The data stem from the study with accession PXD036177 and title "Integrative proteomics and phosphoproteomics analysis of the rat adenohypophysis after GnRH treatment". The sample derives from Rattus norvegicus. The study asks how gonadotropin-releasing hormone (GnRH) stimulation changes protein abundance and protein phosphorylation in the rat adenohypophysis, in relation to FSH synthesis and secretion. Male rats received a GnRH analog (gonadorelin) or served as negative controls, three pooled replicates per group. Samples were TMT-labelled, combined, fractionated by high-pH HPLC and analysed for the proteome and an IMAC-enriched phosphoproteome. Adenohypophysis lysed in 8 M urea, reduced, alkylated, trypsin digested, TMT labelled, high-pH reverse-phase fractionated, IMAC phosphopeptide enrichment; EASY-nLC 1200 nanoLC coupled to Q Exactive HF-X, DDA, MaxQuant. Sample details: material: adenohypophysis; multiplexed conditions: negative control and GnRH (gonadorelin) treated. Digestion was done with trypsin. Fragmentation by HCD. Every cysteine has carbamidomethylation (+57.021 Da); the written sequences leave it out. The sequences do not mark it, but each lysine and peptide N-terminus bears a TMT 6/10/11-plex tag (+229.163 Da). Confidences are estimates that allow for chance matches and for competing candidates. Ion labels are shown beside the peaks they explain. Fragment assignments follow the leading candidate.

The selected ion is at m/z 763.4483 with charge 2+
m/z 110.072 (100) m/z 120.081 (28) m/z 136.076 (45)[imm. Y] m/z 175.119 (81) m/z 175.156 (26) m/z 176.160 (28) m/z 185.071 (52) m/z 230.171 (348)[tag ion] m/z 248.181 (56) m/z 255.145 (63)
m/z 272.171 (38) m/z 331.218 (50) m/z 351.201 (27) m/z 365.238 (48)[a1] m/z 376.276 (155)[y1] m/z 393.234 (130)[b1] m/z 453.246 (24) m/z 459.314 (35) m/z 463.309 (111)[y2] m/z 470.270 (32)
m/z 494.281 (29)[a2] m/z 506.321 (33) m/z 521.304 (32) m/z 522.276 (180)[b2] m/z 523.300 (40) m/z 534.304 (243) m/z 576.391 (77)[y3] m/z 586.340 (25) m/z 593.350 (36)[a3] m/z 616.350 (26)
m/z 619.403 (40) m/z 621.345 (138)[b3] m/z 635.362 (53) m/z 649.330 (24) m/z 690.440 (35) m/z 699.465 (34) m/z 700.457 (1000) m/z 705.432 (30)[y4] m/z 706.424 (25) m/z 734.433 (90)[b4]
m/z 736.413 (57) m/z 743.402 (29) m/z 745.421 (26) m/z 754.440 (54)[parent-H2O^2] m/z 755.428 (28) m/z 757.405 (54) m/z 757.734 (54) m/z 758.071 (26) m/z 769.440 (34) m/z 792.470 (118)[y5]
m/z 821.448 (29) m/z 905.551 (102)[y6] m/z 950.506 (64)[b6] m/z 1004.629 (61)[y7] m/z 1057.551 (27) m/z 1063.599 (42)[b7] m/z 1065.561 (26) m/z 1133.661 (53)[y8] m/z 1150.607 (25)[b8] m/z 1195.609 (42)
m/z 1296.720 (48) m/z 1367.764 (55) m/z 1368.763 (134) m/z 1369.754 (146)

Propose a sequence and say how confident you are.
#1 YEVISEISK (0.99)

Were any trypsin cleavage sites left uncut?
Zero missed sites.

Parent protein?
Dedicator of cytokinesis 11 (Dock11, A0A0G2JV16), residues 1725 to 1733; number of other genes with the same peptide: 1.

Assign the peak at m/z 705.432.
The m/z 705.432 peak is y4, meaning the last 4 residues (EISK), charge 1+.